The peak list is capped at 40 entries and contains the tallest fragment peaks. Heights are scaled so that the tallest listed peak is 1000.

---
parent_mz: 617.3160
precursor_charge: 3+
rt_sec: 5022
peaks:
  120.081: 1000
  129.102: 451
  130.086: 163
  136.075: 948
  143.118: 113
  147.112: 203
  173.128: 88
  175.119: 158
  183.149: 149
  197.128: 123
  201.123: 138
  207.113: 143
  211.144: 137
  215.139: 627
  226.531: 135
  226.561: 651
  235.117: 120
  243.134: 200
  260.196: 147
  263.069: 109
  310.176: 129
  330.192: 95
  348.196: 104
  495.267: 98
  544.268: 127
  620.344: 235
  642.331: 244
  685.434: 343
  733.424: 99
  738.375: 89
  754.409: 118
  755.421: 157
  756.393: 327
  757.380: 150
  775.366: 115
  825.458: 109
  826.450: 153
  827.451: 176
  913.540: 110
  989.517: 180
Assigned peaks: 147.112 y1 +K, 260.196 y2 +I, 620.344 y5 +TMQ, 733.424 y6 +I, 235.117 b2 +HP, 495.267 b4 +IF, 642.331 b5 +F, 756.393 b6 +N, 129.102 y1-H2O, 130.086 y1-NH3, 330.192 b3-H2O, 738.375 b6-H2O, 120.081 imm F
Match: HPIFFNVDM(ox)ITMQIK
Probability correct: 99%
Molecular formula: C85H132N20O22S2 | Error: -0.3 ppm | Matched intensity: 36% | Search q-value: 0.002 | From protein: Dipeptidase, putative (Ferpe_1227, H9UCS2) | Species: Fervidobacterium pennivorans | Precursor neutral mass: 1848.926 Da | Order not shown by the fragments: H1-P2, I3-F4, V7-M9, T11-Q13

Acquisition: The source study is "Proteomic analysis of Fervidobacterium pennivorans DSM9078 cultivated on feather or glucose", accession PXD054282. Species of origin: Fervidobacterium pennivorans DSM 9078. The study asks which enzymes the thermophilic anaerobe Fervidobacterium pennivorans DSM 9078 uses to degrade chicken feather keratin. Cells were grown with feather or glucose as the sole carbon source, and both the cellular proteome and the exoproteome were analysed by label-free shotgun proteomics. The digestion used trypsin. Data acquired on Orbitrap Exploris 480.